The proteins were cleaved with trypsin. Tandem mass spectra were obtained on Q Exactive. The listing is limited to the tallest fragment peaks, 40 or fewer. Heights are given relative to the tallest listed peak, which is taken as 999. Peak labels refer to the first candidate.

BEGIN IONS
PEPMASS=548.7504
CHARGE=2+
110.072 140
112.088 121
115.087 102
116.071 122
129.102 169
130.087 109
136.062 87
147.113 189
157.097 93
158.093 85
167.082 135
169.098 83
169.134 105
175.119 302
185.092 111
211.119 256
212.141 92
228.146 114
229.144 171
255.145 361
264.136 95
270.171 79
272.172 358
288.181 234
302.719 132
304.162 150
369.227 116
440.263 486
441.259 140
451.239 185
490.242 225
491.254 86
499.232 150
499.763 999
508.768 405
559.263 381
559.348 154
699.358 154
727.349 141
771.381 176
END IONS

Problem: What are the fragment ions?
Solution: 175.119 (y1 +R), 272.172 (y2 +P), 440.263 (y4 +PA), 228.146 (b2 +AR), 490.242 (b4 +FD), 158.093 (y1-NH3), 255.145 (y2-NH3), 771.381 (y7-H3PO4), 211.119 (b2-NH3), 559.263 (b5-H3PO4), 727.349 (b7-H3PO4), 499.763 (precursor-H3PO4^2+), 169.098 (internal PA), 112.088 (Imm-R-NH3)

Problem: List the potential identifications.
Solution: ARFDS[Phospho]PAPR
Estimated confidence: 99%

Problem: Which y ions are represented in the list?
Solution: y1, y2 and y4.

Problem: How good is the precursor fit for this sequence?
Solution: The theoretical value, m/z 548.7504, yields a relative error of 0.0 ppm.

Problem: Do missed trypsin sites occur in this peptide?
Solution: The sequence shows 1: after R2.